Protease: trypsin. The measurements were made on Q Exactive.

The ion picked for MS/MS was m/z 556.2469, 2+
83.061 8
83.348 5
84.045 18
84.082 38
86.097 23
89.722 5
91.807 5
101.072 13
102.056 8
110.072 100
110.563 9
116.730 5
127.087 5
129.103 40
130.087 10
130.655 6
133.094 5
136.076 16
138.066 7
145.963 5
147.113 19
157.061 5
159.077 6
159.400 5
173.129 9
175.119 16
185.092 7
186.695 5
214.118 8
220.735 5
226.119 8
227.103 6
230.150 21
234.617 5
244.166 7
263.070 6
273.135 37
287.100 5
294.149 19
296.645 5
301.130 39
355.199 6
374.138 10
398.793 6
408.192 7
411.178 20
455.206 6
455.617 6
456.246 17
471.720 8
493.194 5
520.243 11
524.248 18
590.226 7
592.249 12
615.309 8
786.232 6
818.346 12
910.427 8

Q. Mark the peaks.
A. 147.11 (y1), 294.15 (y2), 520.24 (y4), 301.13 (b2), 592.25 (b4), 818.35 (b6), 129.10 (y1-H2O), 130.09 (y1-NH3), 230.15 (y2-CH4SO), 456.25 (y4-CH4SO), 910.43 (y7-CH4SO), 411.18 (b3-H2O), 273.14 (a2), 524.25 (prec-CH4SO++), 374.14 (int PEM(ox)), 84.05 (E-H2O immonium), 84.08 (K-NH3 immonium), 101.07 (Q immonium), 102.06 (E immonium), 110.07 (H immonium), 136.08 (Y immonium)

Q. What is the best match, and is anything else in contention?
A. HYQYPEM(ox)K
Probability correct: 0.98
Competing matches: none found

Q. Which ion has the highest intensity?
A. The ion H immonium accounts for m/z 110.072: the immonium ion of histidine.

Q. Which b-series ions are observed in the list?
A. b2, b4 and b6.

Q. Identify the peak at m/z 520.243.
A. m/z 520.243 is identified as y4, representing the last 4 residues (PEMK), charge 1+.